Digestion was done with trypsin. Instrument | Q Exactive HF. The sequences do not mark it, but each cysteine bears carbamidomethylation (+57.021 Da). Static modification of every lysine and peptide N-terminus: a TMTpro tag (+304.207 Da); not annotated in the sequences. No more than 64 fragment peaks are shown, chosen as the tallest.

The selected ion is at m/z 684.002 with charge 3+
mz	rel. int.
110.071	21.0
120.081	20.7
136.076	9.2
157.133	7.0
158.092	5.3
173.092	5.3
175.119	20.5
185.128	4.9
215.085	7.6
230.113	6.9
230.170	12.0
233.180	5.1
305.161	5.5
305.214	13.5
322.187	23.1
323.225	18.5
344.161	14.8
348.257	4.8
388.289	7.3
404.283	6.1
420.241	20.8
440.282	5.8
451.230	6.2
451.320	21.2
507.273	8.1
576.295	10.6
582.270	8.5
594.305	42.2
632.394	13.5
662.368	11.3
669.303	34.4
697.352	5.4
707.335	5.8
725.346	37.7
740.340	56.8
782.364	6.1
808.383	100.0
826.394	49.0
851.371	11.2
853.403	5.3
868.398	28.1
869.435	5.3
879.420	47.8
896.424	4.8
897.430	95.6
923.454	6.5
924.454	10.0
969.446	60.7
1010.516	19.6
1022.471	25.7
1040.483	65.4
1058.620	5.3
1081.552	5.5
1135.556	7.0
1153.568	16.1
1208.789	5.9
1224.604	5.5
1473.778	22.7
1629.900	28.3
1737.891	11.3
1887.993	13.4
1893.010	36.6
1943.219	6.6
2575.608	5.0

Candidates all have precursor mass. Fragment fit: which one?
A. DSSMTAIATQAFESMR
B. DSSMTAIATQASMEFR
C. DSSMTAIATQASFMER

Option B: DSSMTAIATQASMEFR. Number of matched b and y ions: 16 for A, 19 for B and 17 for C.

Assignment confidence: very strong
Fragment annotation: 120.081 is F immonium | 157.133 is internal AI-CO | 158.092 is y1-NH3 | 173.092 is internal TA | 175.119 is y1 | 185.128 is internal AI | 230.113 is internal TQ | 305.161 is y2-NH3 | 305.214 is whole tag | 322.187 is y2 | 420.241 is b1 | 451.230 is y3 | 507.273 is b2 | 576.295 is b3-H2O | 582.270 is y4 | 594.305 is b3 | 669.303 is y5 | 697.352 is a4 | 707.335 is b4-H2O | 725.346 is b4 | 740.340 is y6 | 808.383 is b5-H2O | 826.394 is b5 | 851.371 is y7-NH3 | 868.398 is y7 | 869.435 is a6 | 879.420 is b6-H2O | 897.430 is b6 | 969.446 is y8 | 1010.516 is b7 | 1022.471 is y9-H2O | 1040.483 is y9 | 1081.552 is b8 | 1135.556 is y10-H2O | 1153.568 is y10 | 1224.604 is y11